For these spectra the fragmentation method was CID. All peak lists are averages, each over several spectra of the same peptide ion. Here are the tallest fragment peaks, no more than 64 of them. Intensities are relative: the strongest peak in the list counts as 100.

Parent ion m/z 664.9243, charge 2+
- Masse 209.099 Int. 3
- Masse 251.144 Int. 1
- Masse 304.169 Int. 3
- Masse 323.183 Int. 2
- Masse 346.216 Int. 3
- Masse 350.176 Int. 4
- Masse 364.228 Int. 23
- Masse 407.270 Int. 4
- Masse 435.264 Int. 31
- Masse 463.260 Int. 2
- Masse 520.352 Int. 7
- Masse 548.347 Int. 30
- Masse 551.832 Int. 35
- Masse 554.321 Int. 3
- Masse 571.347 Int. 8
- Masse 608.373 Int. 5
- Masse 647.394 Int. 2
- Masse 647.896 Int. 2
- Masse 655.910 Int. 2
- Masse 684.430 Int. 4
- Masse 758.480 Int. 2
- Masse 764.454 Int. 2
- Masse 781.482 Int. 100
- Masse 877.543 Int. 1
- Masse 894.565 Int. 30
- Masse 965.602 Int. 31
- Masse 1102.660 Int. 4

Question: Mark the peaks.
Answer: {"209.099": "internal HA", "251.144": "internal LH", "346.216": "b3-H2O", "364.228": "b3", "407.270": "a4", "435.264": "b4", "520.352": "a5", "548.347": "b5", "551.832": "y10(2+)", "554.321": "y5-NH3", "571.347": "y5", "608.373": "y11(2+)", "655.910": "precursor-H2O(2+)", "684.430": "y6", "758.480": "b7", "764.454": "y7-NH3", "781.482": "y7", "877.543": "y8-NH3", "894.565": "y8", "965.602": "y9", "1102.660": "y10"}

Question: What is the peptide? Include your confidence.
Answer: LLHALPLPSVLR, probability 99%

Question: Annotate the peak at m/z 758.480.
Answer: At m/z 758.480 the ion is b7, which denotes the first 7 residues (LLHALPL), charge 1+.

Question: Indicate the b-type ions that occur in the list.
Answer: b3, b4, b5 and b7.